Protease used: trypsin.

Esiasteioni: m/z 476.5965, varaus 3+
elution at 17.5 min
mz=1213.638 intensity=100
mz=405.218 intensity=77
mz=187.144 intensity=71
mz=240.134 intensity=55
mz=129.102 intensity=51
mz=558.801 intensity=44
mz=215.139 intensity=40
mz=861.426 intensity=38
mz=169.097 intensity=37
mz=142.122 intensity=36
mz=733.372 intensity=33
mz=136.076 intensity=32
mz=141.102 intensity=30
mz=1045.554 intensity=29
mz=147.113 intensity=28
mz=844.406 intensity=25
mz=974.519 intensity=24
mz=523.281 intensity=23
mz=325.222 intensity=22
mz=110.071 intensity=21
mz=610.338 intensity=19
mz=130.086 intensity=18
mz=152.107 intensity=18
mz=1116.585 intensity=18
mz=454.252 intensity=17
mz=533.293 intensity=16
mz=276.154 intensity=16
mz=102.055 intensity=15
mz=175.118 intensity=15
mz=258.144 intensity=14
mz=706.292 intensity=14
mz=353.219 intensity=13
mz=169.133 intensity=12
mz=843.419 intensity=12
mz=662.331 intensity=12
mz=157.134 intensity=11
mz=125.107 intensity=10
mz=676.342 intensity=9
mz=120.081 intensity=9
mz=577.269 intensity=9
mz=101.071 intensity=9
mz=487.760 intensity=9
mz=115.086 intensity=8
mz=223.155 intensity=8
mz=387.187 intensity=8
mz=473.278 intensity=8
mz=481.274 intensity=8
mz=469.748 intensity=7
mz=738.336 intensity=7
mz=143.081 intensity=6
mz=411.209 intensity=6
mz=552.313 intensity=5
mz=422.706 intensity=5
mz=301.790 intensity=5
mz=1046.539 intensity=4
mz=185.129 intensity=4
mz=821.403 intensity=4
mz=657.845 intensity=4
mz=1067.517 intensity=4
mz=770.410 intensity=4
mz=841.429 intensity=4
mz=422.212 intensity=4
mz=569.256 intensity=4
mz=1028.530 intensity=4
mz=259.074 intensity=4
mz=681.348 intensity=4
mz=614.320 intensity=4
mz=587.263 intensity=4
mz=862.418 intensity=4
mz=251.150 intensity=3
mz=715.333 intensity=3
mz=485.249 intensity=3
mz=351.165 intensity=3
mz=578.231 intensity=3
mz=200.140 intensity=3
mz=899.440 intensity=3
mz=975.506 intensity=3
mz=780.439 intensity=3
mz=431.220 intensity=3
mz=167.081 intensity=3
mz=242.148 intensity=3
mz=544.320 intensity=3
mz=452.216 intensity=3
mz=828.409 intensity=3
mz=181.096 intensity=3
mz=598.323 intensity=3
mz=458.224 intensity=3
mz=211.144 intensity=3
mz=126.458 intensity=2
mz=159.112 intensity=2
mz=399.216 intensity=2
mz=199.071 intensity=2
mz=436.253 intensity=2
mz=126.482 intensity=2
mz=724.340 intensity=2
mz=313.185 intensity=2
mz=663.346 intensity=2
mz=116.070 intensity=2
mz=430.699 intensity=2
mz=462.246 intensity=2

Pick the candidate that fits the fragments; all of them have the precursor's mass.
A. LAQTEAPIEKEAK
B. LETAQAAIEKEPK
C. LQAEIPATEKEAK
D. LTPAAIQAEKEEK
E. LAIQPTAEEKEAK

D, namely LTPAAIQAEKEEK.

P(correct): 99%
Marked peaks: {"Imm-Q": 101.071, "Imm-E": 102.055, "int AA-CO": 115.086, "y1-H2O": 129.102, "y1-NH3": 130.086, "int PA-CO": 141.102, "int AA": 143.081, "y1": 147.113, "int AI-CO": 157.134, "int PA": 169.097, "int AI": 185.129, "a2": 187.144, "b2": 215.139, "int PAA": 240.134, "int IQ": 242.148, "y2-H2O": 258.144, "y2": 276.154, "int AIQ": 313.185, "int PAAI": 353.219, "y3-H2O": 387.187, "y11+++": 405.218, "y7-H2O++": 422.212, "y7-NH3++": 422.706, "y7++": 431.220, "b5-H2O": 436.253, "int AEKE": 458.224, "int PAAIQ": 481.274, "y8++": 487.760, "y9++": 523.281, "y4": 533.293, "int PAAIQA": 552.313, "y10++": 558.801, "y11-H2O++": 598.323, "y12++": 657.845, "y5": 662.331, "y6": 733.372, "y7-H2O": 843.419, "y7-NH3": 844.406, "y7": 861.426, "y8": 974.519, "y9-NH3": 1028.530, "y9": 1045.554, "y10": 1116.585, "y11": 1213.638}
Probably mixed in: HNYYAGLGVAHAR [z=3] - y1 175.118, y4 454.252, b4 578.231, y6 610.338, b6 706.292